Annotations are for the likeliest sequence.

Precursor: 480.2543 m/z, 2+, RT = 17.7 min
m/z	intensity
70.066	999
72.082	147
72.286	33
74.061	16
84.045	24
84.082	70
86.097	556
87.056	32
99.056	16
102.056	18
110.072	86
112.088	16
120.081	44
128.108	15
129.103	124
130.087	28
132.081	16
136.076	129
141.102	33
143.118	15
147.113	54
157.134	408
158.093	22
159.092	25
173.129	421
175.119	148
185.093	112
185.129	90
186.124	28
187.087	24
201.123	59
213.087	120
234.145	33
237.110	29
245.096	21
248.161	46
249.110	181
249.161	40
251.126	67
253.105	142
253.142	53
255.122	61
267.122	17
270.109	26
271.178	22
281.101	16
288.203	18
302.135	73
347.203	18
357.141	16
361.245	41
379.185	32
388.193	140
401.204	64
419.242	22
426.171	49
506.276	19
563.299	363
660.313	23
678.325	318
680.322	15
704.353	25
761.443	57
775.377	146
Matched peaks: 70.066 Imm-P; 86.097 Imm-L/I; 157.134 a(2); 563.299 y(5); 678.325 y(6); 175.119 y(1); 775.377 y(7); 388.193 y(7)²⁺; 213.087 int(PD); 185.093 int(PD-CO); 185.129 b(2); 379.185 y(7)-H2O²⁺; 270.109 int(PDG); 660.313 y(6)-H2O; 419.242 y(3); 271.178 y(2)-NH3; 158.093 y(1)-NH3; 506.276 y(4); 288.203 y(2); 112.088 Imm-R-NH3; 357.141 int(PDGS)
Ranked matches:
1) ALPDGSMIR (prob. 99%)
Error: +3.6 ppm; Intensity explained: 59%; Backbone bonds with an ion: 7 of 8; Protein: Multidrug efflux system protein (NITMOv2_0025, A0A0K2G6J6); Location: 255-263; Residues the ladder does not order: A1-L2

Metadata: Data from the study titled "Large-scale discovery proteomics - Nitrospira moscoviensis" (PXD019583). Organism(s): Nitrospira moscoviensis. Recorded for this sample: strain: M-1; genome: NZ_CP011801.1; material: cells; medium: NOB mineral salts medium with nitrite; setting: membrane bioreactor, steady state; extract: membrane protein fraction (DDM solubilised). The proteins had been digested by trypsin. The mass spectrometer used for acquisition was Q Exactive.